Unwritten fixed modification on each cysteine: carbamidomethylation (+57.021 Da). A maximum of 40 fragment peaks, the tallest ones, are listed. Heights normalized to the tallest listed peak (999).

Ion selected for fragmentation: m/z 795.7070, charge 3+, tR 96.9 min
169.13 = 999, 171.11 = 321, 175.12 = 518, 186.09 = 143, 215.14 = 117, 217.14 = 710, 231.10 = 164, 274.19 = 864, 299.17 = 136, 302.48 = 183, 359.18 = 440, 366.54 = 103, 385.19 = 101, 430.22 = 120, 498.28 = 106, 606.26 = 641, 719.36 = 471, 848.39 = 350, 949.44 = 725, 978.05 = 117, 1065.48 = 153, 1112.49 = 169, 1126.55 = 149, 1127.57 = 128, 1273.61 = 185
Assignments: 171.11 a2 | 175.12 y1 | 231.10 int. TE | 274.19 y2 | 606.26 y5 | 719.36 y6 | 848.39 y7 | 949.44 y8 | 1112.49 y9 | 1126.55 b10 | 1273.61 b11
Candidate: TPEDLDRAVEFYTELGCDVR
Estimated confidence: strong
PTMs: only the fixed ones; Formula: C102H157N27O37S; Calculated mass: 2384.0954 Da; Share of listed intensity explained: 56%; Bond coverage: 8 of 19; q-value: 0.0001; Protein match: 3,4-dihydroxyphenylacetate 2,3-dioxygenase (hpaD, A0ACD4B909); Location: 106-125; Precursor neutral mass: 2384.099 Da; Order not shown by the fragments: T1-E10, G16-D18

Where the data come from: Origin (species): Microbacterium sp. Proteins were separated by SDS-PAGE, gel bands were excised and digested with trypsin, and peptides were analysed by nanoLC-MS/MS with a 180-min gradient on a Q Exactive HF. Proteins were subjected to digestion with trypsin. Instrument = Q Exactive HF.